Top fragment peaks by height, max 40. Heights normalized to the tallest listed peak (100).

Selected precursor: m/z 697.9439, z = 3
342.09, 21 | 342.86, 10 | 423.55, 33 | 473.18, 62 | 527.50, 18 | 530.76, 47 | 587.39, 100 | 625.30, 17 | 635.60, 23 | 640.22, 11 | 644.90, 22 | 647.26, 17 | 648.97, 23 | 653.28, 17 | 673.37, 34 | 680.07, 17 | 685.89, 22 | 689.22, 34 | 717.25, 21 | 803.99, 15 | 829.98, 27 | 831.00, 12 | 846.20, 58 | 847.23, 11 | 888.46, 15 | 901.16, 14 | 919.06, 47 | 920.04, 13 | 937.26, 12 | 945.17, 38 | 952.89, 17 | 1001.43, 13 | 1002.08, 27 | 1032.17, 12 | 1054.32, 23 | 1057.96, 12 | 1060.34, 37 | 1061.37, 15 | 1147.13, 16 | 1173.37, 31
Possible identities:
#1 [TMT6plex]-AADTEEVDIDMDS[Phospho]GDEA [90%]
Elemental formula: C77[13C]4H128N18[15N]O41PS; Calculated mass: 2090.8078 Da; Backbone bonds with an ion: 8 of 16; Organism: Mus musculus; Observed mass: 2090.810 Da; Residues whose order the peaks leave open: A1-E5, M11-D15
Fragment annotation:
m/z 803.99: y(7)
m/z 919.06: y(8)
m/z 1032.17: y(9)
m/z 1147.13: y(10)
m/z 717.25: b(5)
m/z 846.20: b(6)
m/z 423.55: b(6)(2+)
m/z 945.17: b(7)
m/z 473.18: b(7)(2+)
m/z 1060.34: b(8)
m/z 530.76: b(8)(2+)
m/z 1173.37: b(9)
m/z 587.39: b(9)(2+)
m/z 644.90: b(10)(2+)
m/z 937.26: b(15)(2+)
m/z 1002.08: b(16)(2+)
m/z 635.60: b(10)-H2O(2+)
m/z 888.46: b(15)-H3PO4(2+)
m/z 952.89: b(16)-H3PO4(2+)
m/z 689.22: a(5)
m/z 847.23: b(6) isotope
m/z 920.04: y(8) isotope
m/z 1061.37: b(8) isotope

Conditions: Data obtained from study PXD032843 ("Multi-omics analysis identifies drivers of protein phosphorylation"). This one is from Mus musculus. Experimental condition: strain: Collaborative Cross strains (mixed in multiplex); material: liver; treatment: fasted 6 hours; extract: Fe-NTA phosphopeptide enrichment; multiplexed samples: male and female mice of 58 Collaborative Cross strains plus pooled reference. Peptides were generated by digestion with trypsin. Fragmentation was carried out by CID. The fragment scans are low resolution (about ±0.5 m/z).